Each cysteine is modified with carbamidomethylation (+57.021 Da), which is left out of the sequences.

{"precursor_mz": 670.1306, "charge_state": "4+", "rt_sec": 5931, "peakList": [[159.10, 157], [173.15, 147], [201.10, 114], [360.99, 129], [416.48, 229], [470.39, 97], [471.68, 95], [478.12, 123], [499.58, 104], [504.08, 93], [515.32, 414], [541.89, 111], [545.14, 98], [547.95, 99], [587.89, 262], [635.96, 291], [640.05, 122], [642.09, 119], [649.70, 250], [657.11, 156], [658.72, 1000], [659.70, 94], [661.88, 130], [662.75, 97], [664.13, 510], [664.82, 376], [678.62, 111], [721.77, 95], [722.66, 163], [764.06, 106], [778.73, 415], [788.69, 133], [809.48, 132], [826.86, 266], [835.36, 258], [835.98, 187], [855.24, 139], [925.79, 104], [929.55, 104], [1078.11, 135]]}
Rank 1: TVPQVALNWLLSRPTVCNIVIGAR
How sure: strong
Runners-up: none in contention
Chemical formula: C120H201N35O32S
Matched intensity: 30%
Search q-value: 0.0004
Order taken from the database: T1-V2, P3-L7, N8-W9, R13-P14, T15-I19, I21-R24
Peak identities:
y(14)++ 778.73
y(5) 515.32
y(15)++ 835.36
y(4) 416.48
imm(W) 159.10
y(17)+++ 657.11
a(2) 173.15
b(14)++ 788.69
b(12)++ 661.88
b(2) 201.10
y(12)++ 678.62
y(13)++ 721.77

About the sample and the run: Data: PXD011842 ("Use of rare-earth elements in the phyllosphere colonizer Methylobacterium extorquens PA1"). Sample organism: Methylorubrum extorquens PA1. Sample details: strain: PA1; material: bacterial cells; setting: in planta (Arabidopsis thaliana phyllosphere). The protein sample was treated with trypsin for digestion. Spectra from Orbitrap Fusion, fragmentation method HCD. Expect fragment mass errors of up to 0.5 m/z.